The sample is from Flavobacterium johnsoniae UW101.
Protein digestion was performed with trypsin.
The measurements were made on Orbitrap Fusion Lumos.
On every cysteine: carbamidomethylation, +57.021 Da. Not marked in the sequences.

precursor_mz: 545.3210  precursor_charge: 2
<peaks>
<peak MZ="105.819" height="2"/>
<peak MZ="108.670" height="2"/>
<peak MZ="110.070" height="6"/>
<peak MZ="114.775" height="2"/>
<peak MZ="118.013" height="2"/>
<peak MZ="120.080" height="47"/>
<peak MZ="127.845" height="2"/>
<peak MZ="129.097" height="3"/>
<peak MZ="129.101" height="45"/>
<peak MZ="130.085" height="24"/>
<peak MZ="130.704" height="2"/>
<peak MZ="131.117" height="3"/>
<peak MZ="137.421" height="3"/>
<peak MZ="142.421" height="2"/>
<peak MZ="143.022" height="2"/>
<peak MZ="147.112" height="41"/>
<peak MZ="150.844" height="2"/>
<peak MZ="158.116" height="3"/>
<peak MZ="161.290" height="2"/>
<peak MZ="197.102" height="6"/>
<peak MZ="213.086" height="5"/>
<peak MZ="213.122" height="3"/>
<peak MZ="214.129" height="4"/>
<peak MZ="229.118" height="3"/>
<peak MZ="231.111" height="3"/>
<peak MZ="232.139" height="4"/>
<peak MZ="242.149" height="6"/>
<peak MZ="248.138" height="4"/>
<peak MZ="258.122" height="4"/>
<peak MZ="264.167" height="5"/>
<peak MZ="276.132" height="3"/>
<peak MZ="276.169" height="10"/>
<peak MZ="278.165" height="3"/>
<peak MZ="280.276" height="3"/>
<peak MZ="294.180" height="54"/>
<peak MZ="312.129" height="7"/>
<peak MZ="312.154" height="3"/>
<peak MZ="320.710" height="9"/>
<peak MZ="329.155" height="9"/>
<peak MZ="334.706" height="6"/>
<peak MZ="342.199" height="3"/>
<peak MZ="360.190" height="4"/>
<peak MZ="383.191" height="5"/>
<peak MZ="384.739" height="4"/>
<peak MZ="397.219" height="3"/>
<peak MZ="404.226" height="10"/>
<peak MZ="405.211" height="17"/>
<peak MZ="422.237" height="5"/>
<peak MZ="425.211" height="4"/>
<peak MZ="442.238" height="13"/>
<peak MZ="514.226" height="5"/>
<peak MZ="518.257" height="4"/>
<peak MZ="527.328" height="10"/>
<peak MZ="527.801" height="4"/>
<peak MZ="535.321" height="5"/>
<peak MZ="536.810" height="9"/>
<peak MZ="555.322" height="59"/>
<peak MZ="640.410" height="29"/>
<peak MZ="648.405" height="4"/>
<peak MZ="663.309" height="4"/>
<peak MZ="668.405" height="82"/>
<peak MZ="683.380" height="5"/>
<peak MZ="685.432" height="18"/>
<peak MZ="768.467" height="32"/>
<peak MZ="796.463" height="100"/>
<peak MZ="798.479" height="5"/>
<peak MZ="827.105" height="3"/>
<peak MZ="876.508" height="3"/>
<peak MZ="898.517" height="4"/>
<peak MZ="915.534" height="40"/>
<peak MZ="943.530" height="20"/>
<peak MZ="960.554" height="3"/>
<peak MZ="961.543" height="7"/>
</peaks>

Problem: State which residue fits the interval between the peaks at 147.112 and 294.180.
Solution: The gap is 147.068, which matches phenylalanine (F), residue mass 147.068.

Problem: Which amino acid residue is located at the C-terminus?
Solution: The residue is lysine (K).

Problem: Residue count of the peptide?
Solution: Residue count: 9.

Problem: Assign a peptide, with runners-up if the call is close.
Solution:
* GRDLLLQFK (99%)

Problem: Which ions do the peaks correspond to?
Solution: 120.080: imm F, 129.101: y1-H2O, 130.085: y1-NH3, 147.112: y1, 197.102: b2-NH3, 214.129: b2, 229.118: internal DL, 242.149: internal LQ, 248.138: internal QF-CO, 276.132: internal QF, 276.169: y2-H2O, 278.165: b5 2+, 294.180: y2, 312.129: b3-NH3, 329.155: b3, 334.706: b6 2+, 342.199: internal DLL, 404.226: y3-H2O, 405.211: y3-NH3, 422.237: y3, 425.211: b4-NH3, 442.238: b4, 527.328: a5, 535.321: y4, 536.810: p-NH3 2+, 555.322: b5, 640.410: a6, 648.405: y5, 668.405: b6, 768.467: a7, 796.463: b7, 876.508: y7, 915.534: a8, 943.530: b8